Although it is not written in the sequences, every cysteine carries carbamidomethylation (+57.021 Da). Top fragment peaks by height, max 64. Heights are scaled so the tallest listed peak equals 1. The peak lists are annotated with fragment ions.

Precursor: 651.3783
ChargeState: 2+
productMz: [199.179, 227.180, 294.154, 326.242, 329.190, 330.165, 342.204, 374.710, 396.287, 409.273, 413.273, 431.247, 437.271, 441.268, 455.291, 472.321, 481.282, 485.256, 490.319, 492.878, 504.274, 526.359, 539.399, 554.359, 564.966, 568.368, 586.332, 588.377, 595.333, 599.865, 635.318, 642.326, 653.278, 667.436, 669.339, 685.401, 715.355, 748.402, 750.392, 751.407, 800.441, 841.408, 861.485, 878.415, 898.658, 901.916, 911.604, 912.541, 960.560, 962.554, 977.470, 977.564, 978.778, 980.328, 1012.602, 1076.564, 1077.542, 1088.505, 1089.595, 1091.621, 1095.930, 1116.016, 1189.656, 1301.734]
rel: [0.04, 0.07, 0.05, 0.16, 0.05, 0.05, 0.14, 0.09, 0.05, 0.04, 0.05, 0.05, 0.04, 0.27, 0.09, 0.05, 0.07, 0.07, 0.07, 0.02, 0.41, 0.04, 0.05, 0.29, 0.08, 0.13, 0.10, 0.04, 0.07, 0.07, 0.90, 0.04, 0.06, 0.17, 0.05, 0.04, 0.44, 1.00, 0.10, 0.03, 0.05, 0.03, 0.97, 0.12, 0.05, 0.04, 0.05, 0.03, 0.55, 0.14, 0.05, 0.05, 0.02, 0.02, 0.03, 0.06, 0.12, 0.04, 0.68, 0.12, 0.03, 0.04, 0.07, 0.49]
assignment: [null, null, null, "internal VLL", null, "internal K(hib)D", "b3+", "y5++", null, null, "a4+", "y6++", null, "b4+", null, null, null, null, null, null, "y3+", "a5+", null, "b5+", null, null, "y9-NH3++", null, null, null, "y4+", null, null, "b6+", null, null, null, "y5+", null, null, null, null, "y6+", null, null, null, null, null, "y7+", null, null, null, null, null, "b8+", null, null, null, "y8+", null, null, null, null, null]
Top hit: IVEVLLMK(hib)DR
Confidence: 0.90
PTMs: hydroxyisobutyrylation on K8
Theoretical neutral mass: 1300.7425 Da
Error: -0.3 ppm
Cleavages seen: 7 of 9
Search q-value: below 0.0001
Protein's organism: Mus musculus
Measured neutral mass: 1300.742 Da

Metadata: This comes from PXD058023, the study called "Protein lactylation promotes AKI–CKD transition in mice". The sample comes from Mus musculus. Experimental condition: material: kidney. Digestion enzyme: trypsin. The data come from timsTOF Pro. Multiply charged fragments may be listed at their singly charged m/z, since the data were charge-deconvoluted.